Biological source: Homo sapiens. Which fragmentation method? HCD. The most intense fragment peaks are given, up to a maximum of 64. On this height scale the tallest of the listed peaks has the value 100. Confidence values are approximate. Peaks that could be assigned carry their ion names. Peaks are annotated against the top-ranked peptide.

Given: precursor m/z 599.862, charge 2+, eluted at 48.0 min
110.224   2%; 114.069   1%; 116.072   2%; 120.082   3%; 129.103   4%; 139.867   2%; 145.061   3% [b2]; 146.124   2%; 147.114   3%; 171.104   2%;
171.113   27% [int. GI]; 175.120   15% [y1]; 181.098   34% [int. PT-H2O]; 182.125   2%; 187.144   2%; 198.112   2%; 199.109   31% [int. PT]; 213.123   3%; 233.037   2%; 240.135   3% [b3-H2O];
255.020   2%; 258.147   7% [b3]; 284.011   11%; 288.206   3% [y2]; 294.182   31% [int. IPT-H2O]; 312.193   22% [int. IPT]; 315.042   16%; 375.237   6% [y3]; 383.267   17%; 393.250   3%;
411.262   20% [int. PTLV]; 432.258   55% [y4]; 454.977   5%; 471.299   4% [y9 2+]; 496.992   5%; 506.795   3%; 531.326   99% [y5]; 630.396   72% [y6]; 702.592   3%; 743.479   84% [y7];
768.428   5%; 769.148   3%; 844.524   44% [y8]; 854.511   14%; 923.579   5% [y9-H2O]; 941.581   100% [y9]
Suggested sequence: SGIPTLVVGSLR [very strong]
Modifications: none | Formula: C53H95N15O16 | Monoisotopic mass: 1197.7081 Da | Cleavages seen: 10 of 11 | Source protein: E3 ubiquitin-protein ligase SH3RF2 (SH3RF2, Q8TEC5) | Protein positions: 528-539 | Species: Homo sapiens | Residues the ladder does not order: S1-G2